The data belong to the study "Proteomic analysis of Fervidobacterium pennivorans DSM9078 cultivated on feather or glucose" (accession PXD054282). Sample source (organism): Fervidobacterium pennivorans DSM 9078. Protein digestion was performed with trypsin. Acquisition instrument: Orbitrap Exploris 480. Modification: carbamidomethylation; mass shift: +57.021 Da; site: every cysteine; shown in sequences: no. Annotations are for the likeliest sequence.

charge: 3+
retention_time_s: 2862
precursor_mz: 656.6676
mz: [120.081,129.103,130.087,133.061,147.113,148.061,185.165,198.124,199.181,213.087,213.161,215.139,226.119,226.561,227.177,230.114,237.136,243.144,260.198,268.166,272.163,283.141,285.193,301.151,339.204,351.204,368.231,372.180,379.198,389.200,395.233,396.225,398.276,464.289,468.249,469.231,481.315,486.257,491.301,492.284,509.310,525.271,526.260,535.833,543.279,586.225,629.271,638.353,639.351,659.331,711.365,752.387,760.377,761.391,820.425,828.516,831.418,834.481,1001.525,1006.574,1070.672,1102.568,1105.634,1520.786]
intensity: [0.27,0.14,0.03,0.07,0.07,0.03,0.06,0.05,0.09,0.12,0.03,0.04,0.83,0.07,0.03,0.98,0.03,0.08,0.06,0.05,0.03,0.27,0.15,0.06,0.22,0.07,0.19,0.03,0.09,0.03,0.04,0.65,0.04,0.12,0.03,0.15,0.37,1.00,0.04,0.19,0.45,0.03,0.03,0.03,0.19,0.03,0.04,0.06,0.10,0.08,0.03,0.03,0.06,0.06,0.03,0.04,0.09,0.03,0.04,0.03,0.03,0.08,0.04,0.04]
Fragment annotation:
230.114: y2
283.141: y3-H2O
120.081: Imm-F
213.087: y2-NH3
639.351: b13++
199.181: a2
133.061: y1
301.151: y3
1105.634: b11
1520.786: b16
227.177: b2
834.481: b8
272.163: internal-VTA
1006.574: b10
752.387: b16-NH3++
Top hit: ILKDAGHVTAVGDEGGFAPN, probability 0.90
Calculated monoisotopic mass: 1966.9749 Da; Precursor error: +3.1 ppm; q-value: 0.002; Termini: one end was not made by the enzyme; Stretches of unproven order: K3-V8, T9-A10, G12-D13, E14-G16